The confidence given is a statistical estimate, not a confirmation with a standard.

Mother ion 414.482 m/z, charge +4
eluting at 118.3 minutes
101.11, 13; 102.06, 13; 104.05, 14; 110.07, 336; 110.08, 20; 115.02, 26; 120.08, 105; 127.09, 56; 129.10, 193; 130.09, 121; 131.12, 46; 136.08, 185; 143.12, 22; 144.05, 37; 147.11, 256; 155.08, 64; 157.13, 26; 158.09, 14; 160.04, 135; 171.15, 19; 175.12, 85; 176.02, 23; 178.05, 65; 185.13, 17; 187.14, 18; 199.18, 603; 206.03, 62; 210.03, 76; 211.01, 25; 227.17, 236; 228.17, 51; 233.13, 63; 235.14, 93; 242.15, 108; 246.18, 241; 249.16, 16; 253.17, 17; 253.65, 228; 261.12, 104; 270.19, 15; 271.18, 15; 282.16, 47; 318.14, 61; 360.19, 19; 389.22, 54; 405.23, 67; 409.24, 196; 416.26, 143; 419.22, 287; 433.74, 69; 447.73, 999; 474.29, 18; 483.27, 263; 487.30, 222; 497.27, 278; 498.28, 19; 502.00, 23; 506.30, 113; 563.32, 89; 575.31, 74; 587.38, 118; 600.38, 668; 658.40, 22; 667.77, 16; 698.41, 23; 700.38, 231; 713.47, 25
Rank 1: IRIDAMHGVVGPYVK (prob. 99%)
Modifications: none | Monoisotopic mass: 1653.9025 Da | Matched intensity: 54% | Backbone bonds with an ion: 10 of 14 | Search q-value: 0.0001 | Order taken from the database: I1-R2, I3-M6
What each peak is: 147.11 y1 +K; 246.18 y2 +V; 409.24 y3 +Y; 506.30 y4 +P; 253.65 y4^2+; 563.32 y5 +G; 282.16 y5^2+; 270.19 b2 +IR; 700.38 b6; 419.22 b7^2+ +H; 447.73 b8^2+ +G; 497.27 b9^2+ +V; 575.31 b11^2+ +VG; 129.10 y1-H2O; 130.09 y1-NH3; 253.17 b2-NH3; 127.09 b2-NH3^2+; 155.08 int(GP); 233.13 int(PY-CO); 261.12 int(PY); 318.14 int(GPY); 360.19 int(PYV); 101.11 immonium K; 104.05 immonium M; 110.07 immonium H; 136.08 immonium Y

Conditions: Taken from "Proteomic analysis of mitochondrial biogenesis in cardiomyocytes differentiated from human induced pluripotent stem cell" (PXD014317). The study's record names Homo sapiens and Mus musculus. The sample: material: heart; time: neonatal (postnatal day 1); extract: mitochondria-enriched protein extract. Digestion was done with trypsin. These spectra were measured on Q Exactive.